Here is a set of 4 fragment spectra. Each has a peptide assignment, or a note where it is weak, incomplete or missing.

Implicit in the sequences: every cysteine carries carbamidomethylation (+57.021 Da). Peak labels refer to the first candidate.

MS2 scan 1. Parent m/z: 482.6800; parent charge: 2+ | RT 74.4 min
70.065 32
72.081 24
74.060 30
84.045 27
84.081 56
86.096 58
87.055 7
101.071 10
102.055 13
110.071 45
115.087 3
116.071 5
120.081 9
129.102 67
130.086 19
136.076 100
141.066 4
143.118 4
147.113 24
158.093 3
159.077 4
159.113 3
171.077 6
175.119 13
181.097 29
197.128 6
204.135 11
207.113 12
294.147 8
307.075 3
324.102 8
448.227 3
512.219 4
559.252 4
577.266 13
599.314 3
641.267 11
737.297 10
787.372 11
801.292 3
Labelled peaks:
m/z 136.076: Y immonium
m/z 129.102: y1-H2O+
m/z 84.081: K-NH3 immonium
m/z 84.045: E-H2O immonium
m/z 147.113: y1+
m/z 130.086: y1-NH3+
m/z 102.055: E immonium
m/z 577.266: y5-CH4SO+
m/z 641.267: y5+
m/z 737.297: y6-CH4SO+
m/z 294.147: y2+
m/z 324.102: b2+
m/z 512.219: y4+
m/z 801.292: y6+
Sequences that fit: {"YCESMM(+15.99)K": "85%"}
Calculated mass: 963.3500 Da
Precursor mass error: -4.7 ppm
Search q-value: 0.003
Precursor neutral mass: 963.345 Da

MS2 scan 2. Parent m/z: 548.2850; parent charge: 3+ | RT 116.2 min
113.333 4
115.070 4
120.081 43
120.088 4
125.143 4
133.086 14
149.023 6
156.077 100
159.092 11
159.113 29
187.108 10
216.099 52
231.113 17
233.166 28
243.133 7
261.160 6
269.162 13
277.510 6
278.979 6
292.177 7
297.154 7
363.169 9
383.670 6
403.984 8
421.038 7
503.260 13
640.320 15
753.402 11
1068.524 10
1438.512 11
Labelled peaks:
m/z 156.077: y1+
m/z 216.099: int SQ
m/z 120.081: F immonium
m/z 159.113: a2+
m/z 233.166: int FI-CO
m/z 640.320: y5+
m/z 269.162: y2+
m/z 503.260: y4+
m/z 753.402: y6+
m/z 159.092: W immonium
m/z 1068.524: y8+
m/z 187.108: b2+
m/z 363.169: int SQF
m/z 297.154: b3-H2O+
m/z 243.133: y4-H2O++
m/z 261.160: int FI
Sequences that fit: {"VSQFIEWIHSFLH": "99%"}
Calculated mass: 1641.8304 Da
Precursor mass error: +1.7 ppm
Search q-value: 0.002
Source protein: Enteropeptidase (Tmprss15, P97435)
Species: Mus musculus
Precursor neutral mass: 1641.833 Da

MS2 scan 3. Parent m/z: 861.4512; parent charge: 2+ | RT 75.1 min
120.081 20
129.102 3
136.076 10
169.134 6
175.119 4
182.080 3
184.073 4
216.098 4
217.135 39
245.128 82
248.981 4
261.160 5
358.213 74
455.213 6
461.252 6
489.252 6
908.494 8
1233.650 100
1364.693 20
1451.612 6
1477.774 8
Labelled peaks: nothing assigned
Sequences that fit: unknown
Precursor neutral mass: 1720.888 Da

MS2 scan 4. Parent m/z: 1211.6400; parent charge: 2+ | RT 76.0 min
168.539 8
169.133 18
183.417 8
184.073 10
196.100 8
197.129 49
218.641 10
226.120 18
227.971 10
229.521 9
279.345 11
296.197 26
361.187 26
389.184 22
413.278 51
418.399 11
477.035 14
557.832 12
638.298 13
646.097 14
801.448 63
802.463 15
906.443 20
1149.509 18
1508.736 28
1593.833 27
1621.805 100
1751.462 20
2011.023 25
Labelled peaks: nothing assigned
Sequences that fit: unknown
Precursor neutral mass: 2421.265 Da

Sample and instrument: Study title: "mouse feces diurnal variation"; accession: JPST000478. Sampled organism(s): Mus musculus. Protease for the digest: trypsin. Which instrument? Q Exactive.